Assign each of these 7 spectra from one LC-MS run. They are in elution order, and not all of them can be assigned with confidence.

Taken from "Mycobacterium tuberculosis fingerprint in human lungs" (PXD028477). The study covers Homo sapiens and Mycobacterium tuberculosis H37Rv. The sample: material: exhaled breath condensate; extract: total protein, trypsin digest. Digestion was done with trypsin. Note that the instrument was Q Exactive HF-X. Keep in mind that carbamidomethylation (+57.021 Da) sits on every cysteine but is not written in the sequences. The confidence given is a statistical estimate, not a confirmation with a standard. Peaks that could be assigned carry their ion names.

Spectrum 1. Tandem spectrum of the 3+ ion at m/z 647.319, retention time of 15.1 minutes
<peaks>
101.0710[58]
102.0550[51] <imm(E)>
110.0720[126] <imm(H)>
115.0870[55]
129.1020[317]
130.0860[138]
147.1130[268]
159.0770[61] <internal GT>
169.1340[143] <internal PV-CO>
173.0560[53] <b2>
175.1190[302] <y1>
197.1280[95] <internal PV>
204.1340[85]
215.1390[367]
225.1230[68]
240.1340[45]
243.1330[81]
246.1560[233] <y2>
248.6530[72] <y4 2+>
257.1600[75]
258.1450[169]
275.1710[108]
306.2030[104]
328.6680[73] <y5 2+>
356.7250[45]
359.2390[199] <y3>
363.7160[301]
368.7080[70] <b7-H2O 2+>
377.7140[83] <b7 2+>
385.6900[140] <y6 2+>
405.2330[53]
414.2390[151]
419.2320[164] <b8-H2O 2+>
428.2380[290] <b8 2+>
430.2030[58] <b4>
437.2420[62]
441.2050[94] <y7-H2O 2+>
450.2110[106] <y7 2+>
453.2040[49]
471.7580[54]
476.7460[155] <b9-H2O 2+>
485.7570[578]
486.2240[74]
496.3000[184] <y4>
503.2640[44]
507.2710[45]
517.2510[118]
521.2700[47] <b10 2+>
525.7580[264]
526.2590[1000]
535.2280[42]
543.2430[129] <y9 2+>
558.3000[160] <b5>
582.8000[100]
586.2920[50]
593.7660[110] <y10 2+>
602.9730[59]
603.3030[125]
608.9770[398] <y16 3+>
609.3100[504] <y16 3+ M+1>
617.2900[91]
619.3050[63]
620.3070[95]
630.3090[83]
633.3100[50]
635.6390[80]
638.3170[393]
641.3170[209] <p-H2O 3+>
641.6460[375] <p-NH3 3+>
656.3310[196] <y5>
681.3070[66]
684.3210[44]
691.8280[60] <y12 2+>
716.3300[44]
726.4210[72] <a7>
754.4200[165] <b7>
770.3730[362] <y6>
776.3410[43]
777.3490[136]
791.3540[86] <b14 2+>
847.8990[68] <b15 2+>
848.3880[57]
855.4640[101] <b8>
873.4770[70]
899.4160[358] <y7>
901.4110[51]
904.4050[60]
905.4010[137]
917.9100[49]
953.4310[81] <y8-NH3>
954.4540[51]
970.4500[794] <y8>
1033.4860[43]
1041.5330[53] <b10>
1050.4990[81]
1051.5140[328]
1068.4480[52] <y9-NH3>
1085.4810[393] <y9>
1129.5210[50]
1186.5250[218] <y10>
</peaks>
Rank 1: DGTRKPVTDAENCHLAR
Est. probability: 0.99
Formula: C78H130N28O28S; Calculated mass: 1938.9330 Da; Protein's organism: Bos taurus; Observed mass: 1938.935 Da

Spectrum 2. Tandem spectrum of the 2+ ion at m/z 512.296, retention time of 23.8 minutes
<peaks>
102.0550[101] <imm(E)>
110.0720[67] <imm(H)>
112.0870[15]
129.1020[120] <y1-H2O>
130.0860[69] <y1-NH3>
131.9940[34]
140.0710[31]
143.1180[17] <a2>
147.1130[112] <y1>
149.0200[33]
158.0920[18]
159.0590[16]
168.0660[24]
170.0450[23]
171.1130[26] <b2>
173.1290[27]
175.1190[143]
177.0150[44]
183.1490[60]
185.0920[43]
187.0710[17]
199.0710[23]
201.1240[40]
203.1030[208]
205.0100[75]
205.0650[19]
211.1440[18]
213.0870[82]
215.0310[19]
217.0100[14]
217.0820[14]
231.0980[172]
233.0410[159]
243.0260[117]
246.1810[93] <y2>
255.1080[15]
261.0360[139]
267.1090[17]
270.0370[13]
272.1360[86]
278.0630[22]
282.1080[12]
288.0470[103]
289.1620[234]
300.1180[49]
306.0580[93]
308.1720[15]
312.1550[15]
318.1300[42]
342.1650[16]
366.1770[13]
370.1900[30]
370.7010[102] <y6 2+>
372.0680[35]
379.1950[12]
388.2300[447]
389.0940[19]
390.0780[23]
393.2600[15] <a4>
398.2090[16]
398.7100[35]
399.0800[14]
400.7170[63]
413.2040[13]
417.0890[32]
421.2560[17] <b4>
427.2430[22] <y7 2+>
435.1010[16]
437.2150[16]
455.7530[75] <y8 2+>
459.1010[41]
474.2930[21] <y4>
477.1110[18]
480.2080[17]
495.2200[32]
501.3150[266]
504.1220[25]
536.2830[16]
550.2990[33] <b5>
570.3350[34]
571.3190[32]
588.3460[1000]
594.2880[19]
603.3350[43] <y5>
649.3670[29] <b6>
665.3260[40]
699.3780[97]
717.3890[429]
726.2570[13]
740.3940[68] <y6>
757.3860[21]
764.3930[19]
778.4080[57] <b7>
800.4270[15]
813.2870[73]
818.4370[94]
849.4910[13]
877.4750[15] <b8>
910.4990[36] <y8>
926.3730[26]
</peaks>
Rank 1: IGLHEVEVK
Est. probability: 0.90
Formula: C46H78N12O14; Calculated mass: 1022.5760 Da; Protein's organism: Bos taurus; Observed mass: 1022.577 Da

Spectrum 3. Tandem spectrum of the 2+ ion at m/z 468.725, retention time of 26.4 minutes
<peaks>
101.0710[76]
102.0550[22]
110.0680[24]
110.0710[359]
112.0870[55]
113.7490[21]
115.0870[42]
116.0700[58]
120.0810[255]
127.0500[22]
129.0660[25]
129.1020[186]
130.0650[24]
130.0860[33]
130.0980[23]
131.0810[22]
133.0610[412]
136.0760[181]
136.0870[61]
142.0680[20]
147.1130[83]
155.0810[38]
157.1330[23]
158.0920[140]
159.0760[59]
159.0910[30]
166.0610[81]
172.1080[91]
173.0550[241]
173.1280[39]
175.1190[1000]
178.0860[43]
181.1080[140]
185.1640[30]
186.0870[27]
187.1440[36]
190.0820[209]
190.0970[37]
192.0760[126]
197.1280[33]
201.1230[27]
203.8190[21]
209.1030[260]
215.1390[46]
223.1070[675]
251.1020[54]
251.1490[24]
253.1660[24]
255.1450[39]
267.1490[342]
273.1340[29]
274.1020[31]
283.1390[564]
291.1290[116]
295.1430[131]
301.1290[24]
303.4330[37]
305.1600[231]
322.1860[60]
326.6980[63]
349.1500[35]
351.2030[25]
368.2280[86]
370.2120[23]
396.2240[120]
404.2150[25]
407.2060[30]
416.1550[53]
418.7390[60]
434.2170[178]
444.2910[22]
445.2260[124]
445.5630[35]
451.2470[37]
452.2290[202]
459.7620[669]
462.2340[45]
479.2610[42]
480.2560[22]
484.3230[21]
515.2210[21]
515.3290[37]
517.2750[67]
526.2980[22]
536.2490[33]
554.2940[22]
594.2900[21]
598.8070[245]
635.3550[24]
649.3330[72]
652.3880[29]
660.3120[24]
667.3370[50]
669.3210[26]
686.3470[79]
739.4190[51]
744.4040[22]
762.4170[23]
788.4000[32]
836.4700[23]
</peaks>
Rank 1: unassigned
Observed mass: 935.435 Da

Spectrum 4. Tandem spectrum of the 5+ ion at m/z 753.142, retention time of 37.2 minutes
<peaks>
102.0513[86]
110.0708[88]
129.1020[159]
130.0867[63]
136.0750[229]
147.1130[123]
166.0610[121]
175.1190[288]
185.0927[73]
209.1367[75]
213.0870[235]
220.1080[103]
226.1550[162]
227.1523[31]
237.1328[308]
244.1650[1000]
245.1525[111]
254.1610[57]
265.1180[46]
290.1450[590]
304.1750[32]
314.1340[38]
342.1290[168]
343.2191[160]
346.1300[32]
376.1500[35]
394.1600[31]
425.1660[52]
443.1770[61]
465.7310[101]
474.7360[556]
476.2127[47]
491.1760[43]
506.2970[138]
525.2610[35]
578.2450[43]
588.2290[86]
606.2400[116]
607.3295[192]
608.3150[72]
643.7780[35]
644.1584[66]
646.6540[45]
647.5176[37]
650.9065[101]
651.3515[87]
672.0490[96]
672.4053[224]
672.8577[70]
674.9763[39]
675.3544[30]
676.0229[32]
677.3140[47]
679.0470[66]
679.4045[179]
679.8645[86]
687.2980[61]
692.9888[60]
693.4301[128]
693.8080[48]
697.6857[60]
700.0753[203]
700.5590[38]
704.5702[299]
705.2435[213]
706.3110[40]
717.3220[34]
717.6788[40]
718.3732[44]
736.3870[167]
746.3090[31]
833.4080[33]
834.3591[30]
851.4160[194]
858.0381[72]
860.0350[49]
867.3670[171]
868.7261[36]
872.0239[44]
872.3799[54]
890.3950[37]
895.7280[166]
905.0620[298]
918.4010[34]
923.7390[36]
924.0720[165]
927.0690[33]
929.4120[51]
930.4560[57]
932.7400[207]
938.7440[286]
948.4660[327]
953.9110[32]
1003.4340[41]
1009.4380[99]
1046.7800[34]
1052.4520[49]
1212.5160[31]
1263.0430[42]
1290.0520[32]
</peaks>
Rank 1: none found
Observed mass: 3760.674 Da

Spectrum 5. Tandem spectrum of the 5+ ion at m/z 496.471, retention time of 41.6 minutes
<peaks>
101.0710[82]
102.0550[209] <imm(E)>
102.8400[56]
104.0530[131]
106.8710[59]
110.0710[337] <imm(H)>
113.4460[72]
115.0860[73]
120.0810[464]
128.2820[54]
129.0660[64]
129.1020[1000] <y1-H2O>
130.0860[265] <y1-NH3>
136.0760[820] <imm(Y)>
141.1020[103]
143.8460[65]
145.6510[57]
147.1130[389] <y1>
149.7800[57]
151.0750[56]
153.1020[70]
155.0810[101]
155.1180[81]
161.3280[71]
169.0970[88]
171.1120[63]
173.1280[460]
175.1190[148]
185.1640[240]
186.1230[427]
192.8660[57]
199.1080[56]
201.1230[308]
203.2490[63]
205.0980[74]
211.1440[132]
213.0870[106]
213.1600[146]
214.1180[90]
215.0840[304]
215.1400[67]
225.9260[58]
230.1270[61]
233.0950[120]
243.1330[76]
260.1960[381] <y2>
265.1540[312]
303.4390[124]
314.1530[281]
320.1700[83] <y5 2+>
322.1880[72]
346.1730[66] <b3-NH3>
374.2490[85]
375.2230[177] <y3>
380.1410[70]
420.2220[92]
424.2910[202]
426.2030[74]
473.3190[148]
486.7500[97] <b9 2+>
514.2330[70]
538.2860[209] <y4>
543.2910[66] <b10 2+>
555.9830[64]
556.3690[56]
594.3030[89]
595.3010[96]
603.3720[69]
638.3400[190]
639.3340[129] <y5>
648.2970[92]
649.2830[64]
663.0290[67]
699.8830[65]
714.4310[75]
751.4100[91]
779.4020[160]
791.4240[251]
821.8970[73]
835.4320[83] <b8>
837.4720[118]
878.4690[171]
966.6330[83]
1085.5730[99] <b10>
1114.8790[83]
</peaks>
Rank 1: KYASSANLHLPKLSISETYDLK
Est. probability: 0.90
Formula: C112H180N28O35; Calculated mass: 2477.3166 Da; Protein's organism: Bos taurus; Observed mass: 2477.319 Da

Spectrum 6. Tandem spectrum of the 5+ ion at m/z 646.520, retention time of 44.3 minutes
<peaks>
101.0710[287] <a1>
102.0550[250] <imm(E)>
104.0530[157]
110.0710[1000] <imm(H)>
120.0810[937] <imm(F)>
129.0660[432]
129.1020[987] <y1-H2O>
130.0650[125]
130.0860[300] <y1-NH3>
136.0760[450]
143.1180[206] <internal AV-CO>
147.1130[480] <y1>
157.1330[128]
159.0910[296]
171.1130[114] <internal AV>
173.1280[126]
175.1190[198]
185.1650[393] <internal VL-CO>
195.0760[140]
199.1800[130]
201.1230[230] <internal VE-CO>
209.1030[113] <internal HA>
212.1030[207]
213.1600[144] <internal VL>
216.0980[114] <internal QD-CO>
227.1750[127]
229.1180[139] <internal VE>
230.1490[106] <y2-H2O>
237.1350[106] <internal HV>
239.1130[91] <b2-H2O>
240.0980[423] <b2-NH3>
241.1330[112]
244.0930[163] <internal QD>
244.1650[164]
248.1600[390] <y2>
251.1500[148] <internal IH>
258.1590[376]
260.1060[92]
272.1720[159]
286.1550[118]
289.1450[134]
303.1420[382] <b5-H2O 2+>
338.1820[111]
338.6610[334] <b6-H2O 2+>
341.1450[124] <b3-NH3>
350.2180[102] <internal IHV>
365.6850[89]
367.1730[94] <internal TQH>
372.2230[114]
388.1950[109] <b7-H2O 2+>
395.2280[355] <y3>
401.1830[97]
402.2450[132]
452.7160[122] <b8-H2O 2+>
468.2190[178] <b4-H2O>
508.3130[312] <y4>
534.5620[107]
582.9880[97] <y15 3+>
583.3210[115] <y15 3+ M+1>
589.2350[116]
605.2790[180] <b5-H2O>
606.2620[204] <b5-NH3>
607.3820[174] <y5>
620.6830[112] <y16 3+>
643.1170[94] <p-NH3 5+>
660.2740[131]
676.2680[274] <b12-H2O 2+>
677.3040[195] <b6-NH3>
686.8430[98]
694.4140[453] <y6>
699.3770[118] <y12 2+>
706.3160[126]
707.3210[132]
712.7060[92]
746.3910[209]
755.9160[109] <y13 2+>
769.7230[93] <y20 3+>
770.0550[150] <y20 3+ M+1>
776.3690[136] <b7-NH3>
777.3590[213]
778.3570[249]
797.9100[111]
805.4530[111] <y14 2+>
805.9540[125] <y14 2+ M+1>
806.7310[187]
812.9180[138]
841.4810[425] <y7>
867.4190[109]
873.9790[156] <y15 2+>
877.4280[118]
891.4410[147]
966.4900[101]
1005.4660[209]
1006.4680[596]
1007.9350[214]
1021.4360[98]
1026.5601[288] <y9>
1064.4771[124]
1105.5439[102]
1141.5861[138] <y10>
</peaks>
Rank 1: QQTQHAVEGDCDIHVLKQDGQFSVLFTK
Est. probability: 0.99
Formula: C140H218N40O46S; Calculated mass: 3227.5670 Da; Protein's organism: Bos taurus; Observed mass: 3227.564 Da
Another precursor seems to contribute: WVDIALECER, charge 2, m/z 645.81; its peaks: y1 = 175.1190 | b2 = 286.1550 | b3 = 401.1830 | y5 = 706.3160 | y6 = 777.3590 | y8 = 1005.4660

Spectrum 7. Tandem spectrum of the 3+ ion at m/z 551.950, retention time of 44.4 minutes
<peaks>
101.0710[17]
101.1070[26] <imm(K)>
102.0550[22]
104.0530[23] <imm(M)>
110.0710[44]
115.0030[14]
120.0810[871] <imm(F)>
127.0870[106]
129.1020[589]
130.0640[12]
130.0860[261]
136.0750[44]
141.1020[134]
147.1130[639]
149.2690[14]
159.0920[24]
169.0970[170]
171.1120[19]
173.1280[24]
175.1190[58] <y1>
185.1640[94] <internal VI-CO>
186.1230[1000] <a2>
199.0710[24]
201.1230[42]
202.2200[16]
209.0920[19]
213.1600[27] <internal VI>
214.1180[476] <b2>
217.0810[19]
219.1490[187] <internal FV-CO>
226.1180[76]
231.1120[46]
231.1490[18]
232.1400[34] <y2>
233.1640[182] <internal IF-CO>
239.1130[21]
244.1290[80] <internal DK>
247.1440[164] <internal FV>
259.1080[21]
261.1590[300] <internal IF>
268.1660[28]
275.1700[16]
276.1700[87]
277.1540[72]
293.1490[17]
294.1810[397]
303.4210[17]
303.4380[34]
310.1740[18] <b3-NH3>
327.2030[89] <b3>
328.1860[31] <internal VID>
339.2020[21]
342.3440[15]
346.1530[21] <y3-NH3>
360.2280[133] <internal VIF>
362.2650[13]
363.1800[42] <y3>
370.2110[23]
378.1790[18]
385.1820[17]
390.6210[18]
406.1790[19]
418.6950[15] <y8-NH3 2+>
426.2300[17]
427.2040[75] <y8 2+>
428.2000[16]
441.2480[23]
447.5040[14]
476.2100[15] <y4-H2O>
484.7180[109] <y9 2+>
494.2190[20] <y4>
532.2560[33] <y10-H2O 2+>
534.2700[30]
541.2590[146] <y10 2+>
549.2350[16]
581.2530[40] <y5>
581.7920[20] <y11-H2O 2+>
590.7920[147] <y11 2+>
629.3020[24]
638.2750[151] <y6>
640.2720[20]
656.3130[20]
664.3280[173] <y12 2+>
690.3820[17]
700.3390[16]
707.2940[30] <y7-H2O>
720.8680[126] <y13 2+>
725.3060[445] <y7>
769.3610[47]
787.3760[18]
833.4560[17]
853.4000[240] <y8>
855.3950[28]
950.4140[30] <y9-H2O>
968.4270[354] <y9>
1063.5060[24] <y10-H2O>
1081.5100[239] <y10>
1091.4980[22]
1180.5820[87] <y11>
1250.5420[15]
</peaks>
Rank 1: NVIFVIDKSGSMMGR
Est. probability: 0.90
Formula: C71H120N20O21S2; Calculated mass: 1652.8378 Da; Protein's organism: Bos taurus; Observed mass: 1652.828 Da